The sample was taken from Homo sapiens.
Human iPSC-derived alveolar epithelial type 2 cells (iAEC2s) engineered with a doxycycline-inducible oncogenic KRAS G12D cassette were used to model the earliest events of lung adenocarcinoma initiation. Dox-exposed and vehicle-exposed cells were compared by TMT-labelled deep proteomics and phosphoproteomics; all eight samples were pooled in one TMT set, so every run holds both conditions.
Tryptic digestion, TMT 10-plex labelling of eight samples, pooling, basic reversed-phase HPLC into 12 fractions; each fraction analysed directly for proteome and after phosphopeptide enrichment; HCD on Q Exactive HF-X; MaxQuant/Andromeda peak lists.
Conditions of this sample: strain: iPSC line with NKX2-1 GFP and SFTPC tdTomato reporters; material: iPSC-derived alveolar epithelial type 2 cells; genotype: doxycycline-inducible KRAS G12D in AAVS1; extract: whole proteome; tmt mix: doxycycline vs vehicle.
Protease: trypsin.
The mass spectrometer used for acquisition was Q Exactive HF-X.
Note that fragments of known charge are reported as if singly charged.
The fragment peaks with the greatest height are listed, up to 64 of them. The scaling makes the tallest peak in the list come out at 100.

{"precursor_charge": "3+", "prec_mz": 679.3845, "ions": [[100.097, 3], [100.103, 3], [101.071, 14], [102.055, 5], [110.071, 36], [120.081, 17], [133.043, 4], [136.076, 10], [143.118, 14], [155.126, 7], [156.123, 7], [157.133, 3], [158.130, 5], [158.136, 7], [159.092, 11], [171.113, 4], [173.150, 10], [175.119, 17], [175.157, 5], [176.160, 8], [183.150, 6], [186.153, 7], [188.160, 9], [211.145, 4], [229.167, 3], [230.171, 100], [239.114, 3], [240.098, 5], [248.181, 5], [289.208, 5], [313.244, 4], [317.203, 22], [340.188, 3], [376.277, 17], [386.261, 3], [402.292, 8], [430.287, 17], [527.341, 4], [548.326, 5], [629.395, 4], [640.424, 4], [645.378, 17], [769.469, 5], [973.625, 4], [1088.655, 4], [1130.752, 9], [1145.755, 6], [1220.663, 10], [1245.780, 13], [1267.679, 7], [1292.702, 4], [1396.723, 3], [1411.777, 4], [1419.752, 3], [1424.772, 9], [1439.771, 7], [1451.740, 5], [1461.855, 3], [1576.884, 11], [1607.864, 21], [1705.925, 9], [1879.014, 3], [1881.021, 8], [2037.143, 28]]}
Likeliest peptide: (+229.16)-SIPLESC(+57.02)FNINK(+229.16)R
ID confidence: almost certain, 99%
Chemical formula: C84[13C]8H152N22[15N]2O25S; Error: +1.3 ppm; Share of listed intensity explained: 36%; Backbone bonds with an ion: 6 of 12; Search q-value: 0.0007; Protein's organism: Homo sapiens; Residues whose order the peaks leave open: S6-K12
Peak annotations: 175.12 y1 +R | 1267.68 y8 | 1396.72 y9 +E | 317.20 b1 +(+229.16)-S | 430.29 b2 +I | 527.34 b3 +P | 640.42 b4 +L | 769.47 b5 +E | 629.40 y3-NH3 | 289.21 a1 | 402.29 a2 | 102.06 immonium E | 120.08 immonium F | 133.04 immonium C(cam) | 230.17 cleaved tag